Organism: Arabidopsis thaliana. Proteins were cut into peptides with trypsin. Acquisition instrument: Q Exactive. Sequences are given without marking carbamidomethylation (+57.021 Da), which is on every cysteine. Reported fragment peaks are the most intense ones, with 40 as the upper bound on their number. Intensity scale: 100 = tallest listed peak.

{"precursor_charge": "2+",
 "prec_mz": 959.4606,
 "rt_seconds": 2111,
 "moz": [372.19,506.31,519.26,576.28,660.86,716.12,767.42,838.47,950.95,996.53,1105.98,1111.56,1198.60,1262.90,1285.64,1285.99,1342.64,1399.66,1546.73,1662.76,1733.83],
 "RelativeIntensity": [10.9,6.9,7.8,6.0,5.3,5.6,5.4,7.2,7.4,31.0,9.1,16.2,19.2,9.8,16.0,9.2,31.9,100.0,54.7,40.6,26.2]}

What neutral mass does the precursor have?
First m/z − 1.00728, then × 2: 1916.907 Da.

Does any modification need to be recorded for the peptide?
None.

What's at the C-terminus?
R, arginine.

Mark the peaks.
372.19 b4; 506.31 y4; 519.26 b5; 576.28 b6; 767.42 y6; 950.95 parent-NH3++; 996.53 y9; 1111.56 y10; 1342.64 y13; 1399.66 y14; 1546.73 y15

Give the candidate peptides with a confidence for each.
GKADFGGSSDGTAFNFLAR
Confidence: confident
Next best: nothing close

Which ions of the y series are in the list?
y4, y6, y9, y10, y13, y14 and y15.

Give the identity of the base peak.
That peak, m/z 1399.66, is y14: the last 14 residues (GGSSDGTAFNFLAR), charge 1+.

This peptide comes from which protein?
Allene oxide synthase, chloroplastic (CYP74A, Q96242), residues 205 to 223; number of other genes with the same peptide: 3.

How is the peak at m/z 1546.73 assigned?
m/z 1546.73 is y15: the last 15 residues (FGGSSDGTAFNFLAR), charge 1+.